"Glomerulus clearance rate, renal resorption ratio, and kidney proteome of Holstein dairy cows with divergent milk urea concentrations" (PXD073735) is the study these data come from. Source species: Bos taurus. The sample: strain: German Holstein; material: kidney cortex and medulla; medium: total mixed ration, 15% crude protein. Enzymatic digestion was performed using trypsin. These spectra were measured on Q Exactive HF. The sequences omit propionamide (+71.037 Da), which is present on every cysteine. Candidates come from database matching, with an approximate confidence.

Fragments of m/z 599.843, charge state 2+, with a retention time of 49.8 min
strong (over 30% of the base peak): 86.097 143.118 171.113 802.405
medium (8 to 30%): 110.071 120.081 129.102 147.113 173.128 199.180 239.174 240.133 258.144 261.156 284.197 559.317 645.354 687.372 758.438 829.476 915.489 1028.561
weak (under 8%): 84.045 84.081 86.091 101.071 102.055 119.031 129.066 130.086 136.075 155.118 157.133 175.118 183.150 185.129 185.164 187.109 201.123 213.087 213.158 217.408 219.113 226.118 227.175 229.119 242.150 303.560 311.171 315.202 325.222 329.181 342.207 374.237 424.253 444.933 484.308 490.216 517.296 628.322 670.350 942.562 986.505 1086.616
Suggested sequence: GILLDQGQLNK, 99%
PTMs: none
Bond coverage: 8 of 10
Organism: Bos taurus
Observed mass: 1197.671 Da
Cleavage: one end was not made by the enzyme
Residues the ladder does not order: G1-I2, G7-Q8
Peak identities: {"imm Q-NH3": 84.045, "imm K-NH3": 84.081, "imm L/I": 86.097, "imm Q": 101.071, "y(1)-H2O": 129.102, "y(1)-NH3": 130.086, "a(2)": 143.118, "y(1)": 147.113, "b(2)": 171.113, "int. IL-CO": 199.180, "int. LD-CO": 201.123, "int. IL": 227.175, "int. LD": 229.119, "int. QL": 242.150, "y(2)": 261.156, "b(3)": 284.197, "y(3)": 374.237, "y(5)": 559.317, "y(6)-NH3": 670.350, "y(6)": 687.372, "y(7)": 802.405, "y(8)": 915.489}